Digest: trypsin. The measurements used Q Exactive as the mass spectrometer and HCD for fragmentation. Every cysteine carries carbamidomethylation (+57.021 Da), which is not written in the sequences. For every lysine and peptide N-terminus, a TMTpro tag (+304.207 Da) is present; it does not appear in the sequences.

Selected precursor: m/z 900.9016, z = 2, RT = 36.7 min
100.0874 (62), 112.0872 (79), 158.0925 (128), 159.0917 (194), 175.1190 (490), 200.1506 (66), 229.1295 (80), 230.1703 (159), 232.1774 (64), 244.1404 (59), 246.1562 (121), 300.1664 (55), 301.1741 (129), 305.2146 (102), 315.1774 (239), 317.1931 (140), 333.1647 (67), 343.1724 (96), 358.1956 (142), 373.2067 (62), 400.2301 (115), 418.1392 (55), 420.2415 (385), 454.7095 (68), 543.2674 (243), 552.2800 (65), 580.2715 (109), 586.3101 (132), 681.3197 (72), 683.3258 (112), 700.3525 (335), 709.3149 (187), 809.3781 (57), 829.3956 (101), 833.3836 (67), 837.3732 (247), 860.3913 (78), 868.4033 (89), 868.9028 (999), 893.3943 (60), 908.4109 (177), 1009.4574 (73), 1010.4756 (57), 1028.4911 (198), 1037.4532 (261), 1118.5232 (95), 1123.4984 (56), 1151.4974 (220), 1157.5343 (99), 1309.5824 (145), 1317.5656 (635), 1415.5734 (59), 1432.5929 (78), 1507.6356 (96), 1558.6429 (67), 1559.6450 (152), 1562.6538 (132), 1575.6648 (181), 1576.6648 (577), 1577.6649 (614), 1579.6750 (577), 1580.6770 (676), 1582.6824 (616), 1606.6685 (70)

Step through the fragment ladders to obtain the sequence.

Precursor m/z 900.9016, charge 2+, neutral mass 1799.789 Da.

y ions: C-terminus first, starting mass water plus a proton (19.018):
y1 175.1190: +156.1012 = R
y2 246.1562: +71.0372 = A
y3 317.1931: +71.0369 = A
y? 893.3943: +576.2012 = a gap, left open
Step from the final y ion to the whole peptide (MH+): 907.40 = a gap, left open

Starting from a proton (1.007), the b series reads from the N-terminus:
b1 420.2415: +419.2342 = D with the terminal +304.21
b2 580.2715: +160.0300 = C(+57.02)
b3 709.3149: +129.0434 = E
b4 837.3732: +128.0583 = Q
b5 908.4109: +71.0377 = A
b6 1037.4532: +129.0423 = E
b7 1151.4974: +114.0442 = N

Between the cleavages of b 1151.4974 and y 317.1931, by the precursor mass: 333.11 = tentatively M(+15.99) + W, order unknown

Partial sequence: DCEQAEN(333.11 Da)AAR.

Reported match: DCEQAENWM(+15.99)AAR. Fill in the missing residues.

333.11 Da is WM(+15.99), whose residues add up to 333.115.
Its calculated mass is 1799.789 Da, and the precursor gives 1799.789.

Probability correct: 98%
Labelled peaks: {"immonium R-17": 112.0872, "y1-17": 158.0925, "immonium W": 159.0917, "y1": 175.1190, "y2-17": 229.1295, "y2": 246.1562, "y3-17": 300.1664, "whole tag": 305.2146, "y3": 317.1931, "y4-64": 400.2301, "int. CEQ": 418.1392, "b1": 420.2415, "a2": 552.2800, "b2": 580.2715, "y5-64": 586.3101, "a3": 681.3197, "y6-64": 700.3525, "b3": 709.3149, "a4": 809.3781, "y7-64": 829.3956, "b4": 837.3732, "precursor-64^2+": 868.9028, "y7": 893.3943, "b5": 908.4109, "a6": 1009.4574, "y9-64": 1028.4911, "b6": 1037.4532, "a7": 1123.4984, "b7": 1151.4974, "y10-64": 1157.5343, "y11-64": 1317.5656}